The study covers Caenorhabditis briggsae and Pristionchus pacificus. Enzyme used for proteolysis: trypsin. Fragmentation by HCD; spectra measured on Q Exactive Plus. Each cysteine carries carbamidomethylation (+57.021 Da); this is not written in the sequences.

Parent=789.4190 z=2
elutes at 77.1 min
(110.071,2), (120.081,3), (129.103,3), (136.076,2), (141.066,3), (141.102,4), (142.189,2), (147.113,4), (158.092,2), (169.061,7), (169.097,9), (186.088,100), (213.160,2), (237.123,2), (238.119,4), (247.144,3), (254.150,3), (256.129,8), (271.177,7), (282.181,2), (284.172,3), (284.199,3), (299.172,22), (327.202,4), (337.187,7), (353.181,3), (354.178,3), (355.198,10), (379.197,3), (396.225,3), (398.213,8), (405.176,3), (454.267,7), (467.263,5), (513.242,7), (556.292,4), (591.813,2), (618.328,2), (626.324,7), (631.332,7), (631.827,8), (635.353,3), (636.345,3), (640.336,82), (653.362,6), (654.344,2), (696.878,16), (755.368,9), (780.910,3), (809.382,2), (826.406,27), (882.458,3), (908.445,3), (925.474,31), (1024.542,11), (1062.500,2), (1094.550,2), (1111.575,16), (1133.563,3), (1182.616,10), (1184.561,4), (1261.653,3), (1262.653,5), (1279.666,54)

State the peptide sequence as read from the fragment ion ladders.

The precursor at m/z 789.4190, charge 2+, has a neutral mass of 1576.823 Da.

Reading the y ions from the C-terminus, with water plus a proton (19.018) as the start:
y1 147.113: +128.095 = K
y2 284.172: +137.059 = H
y3 398.213: +114.041 = N
y4 513.242: +115.029 = D
y5 626.324: +113.082 = L/I
y6 755.368: +129.044 = E
y7 826.406: +71.038 = A
y8 925.474: +99.068 = V
y9 1024.542: +99.068 = V
y10 1111.575: +87.033 = S
y11 1182.616: +71.041 = A
y12 1279.666: +97.050 = P
Intact peptide (MH+) less the final y ion: 298.16 = a stretch that the mass alone does not identify

For the b series, read from the N-terminus and start from a proton (1.007):
b2 186.088: +185.081 = a gap consistent with A + N, or G + Q
b3 299.172: +113.084 = L/I
b4 396.225: +97.053 = P
b5 467.263: +71.038 = A
b(n) 653.362: +186.099 = a gap consistent with W, or S + V

Together the steps give (185.081 Da)LPASVVAELDNHK, with each open stretch written as its mass. Any L could be I.

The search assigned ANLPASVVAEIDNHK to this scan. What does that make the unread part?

Gap 185.081 -> AN (185.080)
The whole peptide comes to 1576.821 Da, against 1576.823 measured.

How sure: 0.99
Matched peaks: 110.071: imm. H; 129.103: y1-H2O; 141.102: int(PA-CO); 147.113: y1; 158.092: a2; 169.061: b2-NH3; 169.097: int(PA); 186.088: b2; 238.119: int(PAS-H2O); 256.129: int(PAS); 271.177: a3; 282.181: int(LPA); 284.172: y2; 299.172: b3; 355.198: int(PASV); 379.197: b4-NH3; 396.225: b4; 398.213: y3; 454.267: int(PASVV); 467.263: b5; 513.242: y4; 556.292: y10^2+; 591.813: y11^2+; 626.324: y5; 631.332: y12-H2O^2+; 631.827: y12-NH3^2+; 635.353: b7-H2O; 640.336: y12^2+; 653.362: b7; 696.878: y13^2+; 755.368: y6; 780.910: precursor-NH3^2+; 809.382: y7-NH3; 826.406: y7; 908.445: y8-NH3; 925.474: y8; 1024.542: y9; 1094.550: y10-NH3; 1111.575: y10; 1182.616: y11; 1261.653: y12-H2O; 1279.666: y12